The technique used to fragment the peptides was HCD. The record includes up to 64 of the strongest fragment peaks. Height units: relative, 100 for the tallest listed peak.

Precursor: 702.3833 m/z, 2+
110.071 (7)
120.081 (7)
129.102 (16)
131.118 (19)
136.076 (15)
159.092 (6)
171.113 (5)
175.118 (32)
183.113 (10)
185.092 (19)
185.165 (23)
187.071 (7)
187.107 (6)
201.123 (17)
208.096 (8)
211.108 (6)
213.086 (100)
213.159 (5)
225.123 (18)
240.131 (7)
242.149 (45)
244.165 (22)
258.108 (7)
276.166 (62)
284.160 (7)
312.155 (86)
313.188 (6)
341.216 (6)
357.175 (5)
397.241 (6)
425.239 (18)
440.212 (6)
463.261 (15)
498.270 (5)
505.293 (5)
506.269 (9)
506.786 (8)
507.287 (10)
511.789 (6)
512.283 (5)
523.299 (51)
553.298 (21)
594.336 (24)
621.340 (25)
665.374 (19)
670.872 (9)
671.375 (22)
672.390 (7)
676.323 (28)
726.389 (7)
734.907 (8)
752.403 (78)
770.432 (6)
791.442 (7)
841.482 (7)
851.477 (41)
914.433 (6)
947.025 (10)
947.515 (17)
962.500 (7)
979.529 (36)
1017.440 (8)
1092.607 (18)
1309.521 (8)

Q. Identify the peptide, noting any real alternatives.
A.
  PDVLQVSAAPPGPR - 99%

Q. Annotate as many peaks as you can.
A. y1+ (175.12); a2+ (185.09); internal VL-CO (185.17); internal VS (187.11); b2+ (213.09); internal VL (213.16); internal LQ (242.15); a3+ (284.16); b3+ (312.16); internal VLQ (341.22); a4+ (397.24); b4+ (425.24); y5-NH3+ (506.27); y5+ (523.30); b5+ (553.30); y6+ (594.34); y7+ (665.37); y8+ (752.40); y9+ (851.48); y10-NH3+ (962.50); y10+ (979.53); y11+ (1092.61)

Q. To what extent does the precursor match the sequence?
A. With a calculated m/z of 702.3857, the error comes to -3.4 ppm.

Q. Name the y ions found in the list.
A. y1, y5, y6, y7, y8, y9, y10 and y11.

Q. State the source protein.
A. Immunoglobulin superfamily member 8 (IGSF8, Q969P0), residues 150 to 163.

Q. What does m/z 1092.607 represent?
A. m/z 1092.607 is due to y11+, that is, the last 11 residues (LQVSAAPPGPR), charge 1+.